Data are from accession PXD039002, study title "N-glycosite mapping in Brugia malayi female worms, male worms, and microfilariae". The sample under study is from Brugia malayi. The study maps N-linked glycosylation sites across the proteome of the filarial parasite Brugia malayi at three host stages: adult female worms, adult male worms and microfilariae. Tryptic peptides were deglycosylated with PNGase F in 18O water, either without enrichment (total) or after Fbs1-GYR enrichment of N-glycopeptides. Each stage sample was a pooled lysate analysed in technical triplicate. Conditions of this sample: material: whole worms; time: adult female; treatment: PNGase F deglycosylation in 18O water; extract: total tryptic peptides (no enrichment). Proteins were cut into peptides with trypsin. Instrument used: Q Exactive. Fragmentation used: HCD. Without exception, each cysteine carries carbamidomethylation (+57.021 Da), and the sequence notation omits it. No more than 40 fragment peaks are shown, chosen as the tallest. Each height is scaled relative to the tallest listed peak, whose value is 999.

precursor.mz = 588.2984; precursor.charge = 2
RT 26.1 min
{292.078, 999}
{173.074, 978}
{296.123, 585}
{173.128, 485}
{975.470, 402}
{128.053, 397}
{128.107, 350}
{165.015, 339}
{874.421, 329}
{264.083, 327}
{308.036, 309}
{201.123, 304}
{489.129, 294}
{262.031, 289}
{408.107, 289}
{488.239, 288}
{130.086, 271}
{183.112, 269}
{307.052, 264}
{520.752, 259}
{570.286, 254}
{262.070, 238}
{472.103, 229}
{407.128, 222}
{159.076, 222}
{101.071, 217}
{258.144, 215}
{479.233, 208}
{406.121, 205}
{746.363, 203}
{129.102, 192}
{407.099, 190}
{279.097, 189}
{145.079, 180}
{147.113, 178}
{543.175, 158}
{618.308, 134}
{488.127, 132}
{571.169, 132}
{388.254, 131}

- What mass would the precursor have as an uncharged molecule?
  1174.582 Da = 2 × (m/z − 1.00728).

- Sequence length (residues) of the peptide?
  Number of residues: 11.

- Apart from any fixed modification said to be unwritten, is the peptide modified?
  No, none to report.

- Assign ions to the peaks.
  147.113 y1 +K, 388.254 y3 +LQ, 618.308 y5 +DD, 746.363 y6 +Q, 874.421 y8 +GA, 975.470 y9 +T, 488.239 y9²⁺, 201.123 b2 +VT, 129.102 y1-H2O, 130.086 y1-NH3, 258.144 y2-NH3, 479.233 y9-H2O²⁺, 183.112 b2-H2O, 173.128 a2, 101.071 imm. Q

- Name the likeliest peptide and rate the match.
  #1 VTTGAQDDLQK | 99%

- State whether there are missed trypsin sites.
  None.

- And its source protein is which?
  BMA-SPG-7, isoform d (bma-spg-7, A0A0I9NBH9), residues 668 to 678.